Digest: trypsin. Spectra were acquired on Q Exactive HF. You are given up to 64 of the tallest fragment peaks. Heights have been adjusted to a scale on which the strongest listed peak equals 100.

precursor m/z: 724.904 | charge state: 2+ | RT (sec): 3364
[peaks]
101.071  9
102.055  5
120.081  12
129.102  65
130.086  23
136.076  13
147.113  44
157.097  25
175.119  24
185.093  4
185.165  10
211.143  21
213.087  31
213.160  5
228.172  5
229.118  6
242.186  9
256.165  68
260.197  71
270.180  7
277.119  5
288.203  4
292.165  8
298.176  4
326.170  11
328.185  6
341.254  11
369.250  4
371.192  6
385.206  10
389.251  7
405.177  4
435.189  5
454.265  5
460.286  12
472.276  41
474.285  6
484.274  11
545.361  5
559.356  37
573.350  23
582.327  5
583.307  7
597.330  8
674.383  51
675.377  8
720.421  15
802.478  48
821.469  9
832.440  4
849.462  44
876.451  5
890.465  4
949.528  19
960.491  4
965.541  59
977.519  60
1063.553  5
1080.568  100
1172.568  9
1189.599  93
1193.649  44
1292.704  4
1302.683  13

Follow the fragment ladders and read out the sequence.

A precursor at m/z 724.904 with charge 2+ means a neutral mass of 1447.793 Da.

y ions in order from the C-terminus, measured from water plus a proton (19.018):
y1 175.119: +156.101 = R
y2 288.203: +113.084 = L/I
y3 389.251: +101.048 = T
y4 460.286: +71.035 = A
y5 559.356: +99.070 = V
y6 674.383: +115.027 = D
y7 802.478: +128.095 = K
y8 965.541: +163.063 = Y
y9 1080.568: +115.027 = D
y10 1193.649: +113.081 = L/I
How far from the last y ion to MH+? 255.15 = a gap that could be R + V

With a proton (1.007) as the starting point, the b ladder from the N-terminus reads:
b? 157.097: +156.090 = a gap that could be R, or G + V
b? 256.165: +99.068 = V
b? 369.250: +113.085 = L/I
b? 484.274: +115.024 = D
b? 890.465: +406.191 = residues not identified by this step

From these steps alone: [156.090]VLDYKDVATLR. Each L may be isoleucine.

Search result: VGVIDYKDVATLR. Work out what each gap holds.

- VG: calculated 156.090, observed 156.090
Peptide mass: 1447.803 Da (calculated).

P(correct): 0.90
Peak assignments:
| m/z | ion |
|---|---|
| 129.102 | a2 |
| 136.076 | Imm-Y |
| 157.097 | b2 |
| 175.119 | y1 |
| 185.165 | internal VI-CO |
| 213.160 | internal VI |
| 228.172 | a3 |
| 229.118 | internal ID |
| 256.165 | b3 |
| 270.180 | internal GVI |
| 288.203 | y2 |
| 292.165 | internal YK |
| 328.185 | internal VID |
| 341.254 | a4 |
| 369.250 | b4 |
| 385.206 | internal GVID |
| 389.251 | y3 |
| 460.286 | y4 |
| 484.274 | b5 |
| 559.356 | y5 |
| 597.330 | y10^2 |
| 674.383 | y6 |
| 675.377 | y12^2 |
| 802.478 | y7 |
| 890.465 | b8 |
| 965.541 | y8 |
| 1080.568 | y9 |
| 1193.649 | y10 |
Likely co-fragmented peptide: RVFAVFEQPDLK, charge 2, m/z 724.90; its peaks: y1 147.113, y2 260.197, y4 472.276, b4 474.285, b5 573.350, b6 720.421, b7 849.462, y7 876.451, b8 977.519, b10 1189.599, b11 1302.683